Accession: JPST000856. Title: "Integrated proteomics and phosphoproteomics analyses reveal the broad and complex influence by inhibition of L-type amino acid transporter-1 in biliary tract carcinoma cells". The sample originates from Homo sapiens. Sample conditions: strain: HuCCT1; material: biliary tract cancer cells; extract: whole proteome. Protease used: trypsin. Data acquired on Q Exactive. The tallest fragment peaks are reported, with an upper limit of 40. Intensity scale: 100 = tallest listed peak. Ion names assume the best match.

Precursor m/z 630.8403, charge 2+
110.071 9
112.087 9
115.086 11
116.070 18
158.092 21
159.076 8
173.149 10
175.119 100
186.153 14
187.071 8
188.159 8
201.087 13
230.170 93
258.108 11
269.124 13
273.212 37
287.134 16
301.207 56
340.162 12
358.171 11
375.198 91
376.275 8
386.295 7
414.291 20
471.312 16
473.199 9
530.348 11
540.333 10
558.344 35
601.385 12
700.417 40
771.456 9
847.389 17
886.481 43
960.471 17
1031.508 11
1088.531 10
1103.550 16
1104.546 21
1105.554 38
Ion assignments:
m/z 175.12: y1 +R
m/z 375.20: y3 +AQ[Deamidated]
m/z 847.39: y9
m/z 960.47: y10 +L
m/z 301.21: b1 +[TMT6plex]-A
m/z 414.29: b2 +L
m/z 471.31: b3 +G
m/z 558.34: b4 +S
m/z 700.42: b6 +AA
m/z 771.46: b7 +A
m/z 886.48: b8 +D
m/z 158.09: y1-NH3
m/z 287.13: y2-NH3
m/z 358.17: y3-NH3
m/z 473.20: y4-NH3
m/z 540.33: b4-H2O
m/z 273.21: a1
m/z 386.30: a2
m/z 530.35: a4
m/z 159.08: int(SA)
m/z 187.07: int(AD)
m/z 201.09: int(AQ[Deamidated])
m/z 258.11: int(AAD)
m/z 112.09: imm. R-NH3
m/z 230.17: tag ion
Call: [TMT6plex]-ALGSAAADAQ[Deamidated]R
Probability: 99%
Modified residues: a TMT 6/10/11-plex tag on the N-terminus and deamidation on Q10 | Calculated monoisotopic mass: 1259.6673 Da | Precursor error: -1.0 ppm | Intensity explained: 77% | Cleavages seen: 8 of 10 | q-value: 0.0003 | Observed mass: 1259.666 Da | Stretches of unproven order: A9-Q10